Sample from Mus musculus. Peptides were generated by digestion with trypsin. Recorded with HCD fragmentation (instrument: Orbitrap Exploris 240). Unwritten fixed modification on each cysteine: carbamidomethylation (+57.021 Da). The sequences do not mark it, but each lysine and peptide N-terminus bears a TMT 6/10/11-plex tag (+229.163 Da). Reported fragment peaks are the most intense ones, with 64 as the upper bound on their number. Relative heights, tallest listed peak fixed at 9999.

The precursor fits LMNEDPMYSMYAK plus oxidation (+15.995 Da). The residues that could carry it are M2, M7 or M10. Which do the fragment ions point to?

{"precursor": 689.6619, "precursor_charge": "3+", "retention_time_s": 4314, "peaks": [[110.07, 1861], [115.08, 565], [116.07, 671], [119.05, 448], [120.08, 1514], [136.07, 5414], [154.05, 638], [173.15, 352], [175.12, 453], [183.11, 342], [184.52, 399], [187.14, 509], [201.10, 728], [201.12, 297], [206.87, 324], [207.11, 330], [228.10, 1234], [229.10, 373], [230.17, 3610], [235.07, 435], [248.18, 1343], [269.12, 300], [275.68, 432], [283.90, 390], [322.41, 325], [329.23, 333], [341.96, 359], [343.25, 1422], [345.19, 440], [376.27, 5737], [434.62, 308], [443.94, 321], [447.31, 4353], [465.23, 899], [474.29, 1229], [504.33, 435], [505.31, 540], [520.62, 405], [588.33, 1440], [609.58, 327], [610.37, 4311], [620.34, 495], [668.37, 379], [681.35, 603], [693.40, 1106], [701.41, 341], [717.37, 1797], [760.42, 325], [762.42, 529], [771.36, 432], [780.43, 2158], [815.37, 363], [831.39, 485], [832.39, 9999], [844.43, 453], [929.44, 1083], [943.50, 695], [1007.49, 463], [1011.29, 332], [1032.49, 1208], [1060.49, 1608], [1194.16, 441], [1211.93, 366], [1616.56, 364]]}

M10 fits y5 at 844.43, y6 at 1007.49 and b7 at 1060.49; the alternative, M7, fails to. Fits M10, not M2: b4 at 717.37, b5 at 832.39 and b7 at 1060.49. Site = M10; peptide = LMNEDPMYSM[Oxidation]YAK.

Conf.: very high
Fragment assignments: {"376.27": "y1", "447.31": "y2", "610.37": "y3", "844.43": "y5", "1007.49": "y6", "343.25": "b1", "474.29": "b2", "588.33": "b3", "717.37": "b4", "832.39": "b5", "929.44": "b6", "1060.49": "b7", "693.40": "y4-CH4SO", "780.43": "y5-CH4SO", "943.50": "y6-CH4SO", "815.37": "b5-NH3", "1032.49": "a7", "201.10": "internal-PM-CO", "229.10": "internal-PM", "235.07": "internal-SM[Oxidation]", "136.07": "immonium Y", "230.17": "cleaved tag"}